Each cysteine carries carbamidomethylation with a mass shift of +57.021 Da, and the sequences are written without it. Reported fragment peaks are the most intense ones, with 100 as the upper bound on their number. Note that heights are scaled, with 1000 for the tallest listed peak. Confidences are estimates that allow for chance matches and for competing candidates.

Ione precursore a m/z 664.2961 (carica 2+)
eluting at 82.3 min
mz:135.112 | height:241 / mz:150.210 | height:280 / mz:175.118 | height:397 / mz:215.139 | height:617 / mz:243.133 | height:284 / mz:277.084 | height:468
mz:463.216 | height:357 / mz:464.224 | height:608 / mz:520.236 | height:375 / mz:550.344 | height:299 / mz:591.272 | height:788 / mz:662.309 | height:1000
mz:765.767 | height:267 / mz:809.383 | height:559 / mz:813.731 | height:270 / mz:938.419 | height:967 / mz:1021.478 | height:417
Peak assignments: y1 175.118, a2 215.139, b2 243.133, internal EM[+15.9949] 277.084, y4 520.236, y5 591.272, y6 662.309, y7 809.383, y8 938.419
Ranking:
1. LEM[+15.9949]EFAAETDR - very high, 99%
Modified residues: oxidation on M3
Formula: C55H86N14O22S
Theoretical neutral mass: 1326.5762 Da
Bonds covered: 7 of 10
From protein: Gamma-interferon-inducible lysosomal thiol reductase (LOC112286095, A0A7I4EBW8)
Location: 170-180
Protein's organism: Physcomitrium patens
Neutral mass: 1326.578 Da

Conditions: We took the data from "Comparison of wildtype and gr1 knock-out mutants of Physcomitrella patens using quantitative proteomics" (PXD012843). The biological source of the sample is Physcomitrium patens. Sample conditions: material: protonema; treatment: low light; mixed genotypes: wild type background (plastid roGFP2 sensor line) and gr1 knockout. Enzyme used for proteolysis: trypsin. Recorded with HCD fragmentation (instrument: Q Exactive).